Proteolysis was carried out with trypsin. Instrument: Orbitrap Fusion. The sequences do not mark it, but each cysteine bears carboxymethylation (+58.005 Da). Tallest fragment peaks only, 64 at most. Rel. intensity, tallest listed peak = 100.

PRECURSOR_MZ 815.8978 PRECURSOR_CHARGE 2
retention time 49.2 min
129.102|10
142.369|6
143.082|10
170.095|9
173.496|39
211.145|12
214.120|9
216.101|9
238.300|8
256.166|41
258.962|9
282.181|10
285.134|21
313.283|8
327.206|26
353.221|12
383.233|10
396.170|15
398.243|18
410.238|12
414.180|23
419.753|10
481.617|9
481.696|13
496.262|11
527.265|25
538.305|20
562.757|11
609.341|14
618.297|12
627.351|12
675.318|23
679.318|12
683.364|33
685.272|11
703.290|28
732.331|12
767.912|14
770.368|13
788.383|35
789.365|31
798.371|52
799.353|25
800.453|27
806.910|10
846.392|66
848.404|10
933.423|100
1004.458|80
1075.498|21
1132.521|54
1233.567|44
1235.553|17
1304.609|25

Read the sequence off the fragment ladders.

For the precursor at m/z 815.8978 in charge state 2+, the neutral mass is 1629.781 Da.

y ions in order from the C-terminus, measured from water plus a proton (19.018):
y? 618.297: +599.279 = a gap that this step does not resolve
y? 675.318: +57.021 = G
y? 789.365: +114.047 = a mass that would fit N, or G + G
y? 846.392: +57.027 = G
y? 933.423: +87.031 = S
y? 1004.458: +71.035 = A
y? 1075.498: +71.040 = A
y? 1132.521: +57.023 = G
y? 1233.567: +101.046 = T
y? 1304.609: +71.042 = A
Difference between MH+ and the last y ion: 326.18 = a gap that this step does not resolve

b ladder from the N-terminus, baseline proton = 1.007:
b2 143.082: +142.075 = a mass that would fit A + A
b3 256.166: +113.084 = L/I
b4 327.206: +71.040 = A
b5 398.243: +71.037 = A
b? 627.351: +229.108 = tentatively Q + T, order unknown

These singly charged ions give only part of the sequence: (142.075 Da)LAATGAASG(114.047 Da)G(599.279 Da). Mass does not tell L from I, so L stands for either.

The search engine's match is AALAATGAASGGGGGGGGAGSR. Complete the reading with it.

Gap 142.075 -> AA (142.074)
Gap 114.047 -> GG (114.043)
Gap 599.279 -> GGGGAGSR (599.278)
Total: 1629.782 Da calculated, 1629.781 Da from the precursor.

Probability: 0.99
Marked peaks:
  618.297 y8
  675.318 y9
  789.365 y11
  846.392 y12
  933.423 y13
  1004.458 y14
  1075.498 y15
  1132.521 y16
  1233.567 y17
  1304.609 y18
  143.082 b2
  256.166 b3
  327.206 b4
  398.243 b5
  627.351 b8
  679.318 y19-18^2
  538.305 b7-18
  609.341 b8-18
  806.910 parent-18^2
  216.101 int ASG